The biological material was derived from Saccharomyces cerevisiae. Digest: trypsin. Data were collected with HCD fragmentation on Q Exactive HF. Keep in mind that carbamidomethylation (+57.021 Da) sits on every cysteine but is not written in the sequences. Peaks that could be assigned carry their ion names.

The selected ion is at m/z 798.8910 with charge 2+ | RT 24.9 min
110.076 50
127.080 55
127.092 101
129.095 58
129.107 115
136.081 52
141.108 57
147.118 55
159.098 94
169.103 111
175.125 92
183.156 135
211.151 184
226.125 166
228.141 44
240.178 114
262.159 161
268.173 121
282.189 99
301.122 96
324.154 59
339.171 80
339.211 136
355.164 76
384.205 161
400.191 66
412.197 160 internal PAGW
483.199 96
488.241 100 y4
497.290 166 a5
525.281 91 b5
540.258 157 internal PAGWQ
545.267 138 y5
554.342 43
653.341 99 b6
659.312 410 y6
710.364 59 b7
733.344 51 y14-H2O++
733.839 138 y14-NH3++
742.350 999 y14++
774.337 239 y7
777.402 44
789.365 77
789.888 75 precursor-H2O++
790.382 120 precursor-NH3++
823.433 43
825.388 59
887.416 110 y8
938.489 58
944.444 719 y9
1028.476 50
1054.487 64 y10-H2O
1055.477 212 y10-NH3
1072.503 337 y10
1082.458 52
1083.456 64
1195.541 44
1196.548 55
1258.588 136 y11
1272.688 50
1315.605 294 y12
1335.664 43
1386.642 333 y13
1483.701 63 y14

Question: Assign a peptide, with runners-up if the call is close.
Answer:
- IPAGWQGLDNGPESR - very strong

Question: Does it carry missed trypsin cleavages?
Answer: None present.

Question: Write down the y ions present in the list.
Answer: y4, y5, y6, y7, y8, y9, y10, y11, y12, y13 and y14.

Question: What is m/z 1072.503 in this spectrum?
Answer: The ion y10 accounts for m/z 1072.503: the last 10 residues (QGLDNGPESR), charge 1+.

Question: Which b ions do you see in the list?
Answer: b5, b6 and b7.